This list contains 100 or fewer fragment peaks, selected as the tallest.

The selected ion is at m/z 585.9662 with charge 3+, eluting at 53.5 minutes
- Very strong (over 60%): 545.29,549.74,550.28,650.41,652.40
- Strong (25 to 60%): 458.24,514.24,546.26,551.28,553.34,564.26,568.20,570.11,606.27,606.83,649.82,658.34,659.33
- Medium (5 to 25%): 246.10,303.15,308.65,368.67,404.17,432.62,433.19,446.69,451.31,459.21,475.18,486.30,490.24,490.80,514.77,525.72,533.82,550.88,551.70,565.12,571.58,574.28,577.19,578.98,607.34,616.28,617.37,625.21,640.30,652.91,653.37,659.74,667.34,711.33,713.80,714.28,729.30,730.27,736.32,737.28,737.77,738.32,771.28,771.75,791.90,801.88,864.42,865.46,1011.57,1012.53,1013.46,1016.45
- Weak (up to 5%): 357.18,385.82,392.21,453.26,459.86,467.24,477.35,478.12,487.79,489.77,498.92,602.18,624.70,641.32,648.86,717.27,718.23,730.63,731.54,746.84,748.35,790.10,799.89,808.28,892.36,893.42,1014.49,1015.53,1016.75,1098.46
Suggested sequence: [+304.2071]-TDSGAAGYALSPDAR - good
Mods: a TMTpro tag on the N-terminus
Molecular formula: C68[13C]7H119N19[15N]2O27
Mass error: +0.4 ppm
Backbone bonds with an ion: 7 of 14
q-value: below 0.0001
From protein: Putative membrane protein (KY5_6123c, A0A291QHF5)
Residues the ladder does not order: T1-A5, A6-G7, P12-D13, A14-R15
What each peak is: 246.10 y2+ | 432.62 b7++ | 446.69 y8++ | 458.24 y4+ | 459.21 y4+ isotope | 514.24 b8++ | 545.29 y5+ | 549.74 b9++ | 606.27 b10++ | 640.30 y6-H2O+ | 649.82 b11++ | 658.34 y6+ | 729.30 y7+ | 730.27 y7+ isotope | 736.32 b5+ | 864.42 b7+ | 865.46 b7+ isotope | 892.36 y8+ | 1098.46 b9+

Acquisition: In terms of species, the sample is from Streptomyces formicae. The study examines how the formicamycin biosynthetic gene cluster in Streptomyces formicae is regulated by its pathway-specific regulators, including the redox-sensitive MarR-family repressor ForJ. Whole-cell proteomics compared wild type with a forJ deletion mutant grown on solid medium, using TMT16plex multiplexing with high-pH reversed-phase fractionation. Recorded for this sample: material: whole-cell biomass; medium: SFM agar; time: 5 days growth. Protein cleavage by trypsin. The instrument in this experiment was Orbitrap Eclipse; ions were fragmented by CID. The fragment scans are low resolution (about ±0.5 m/z).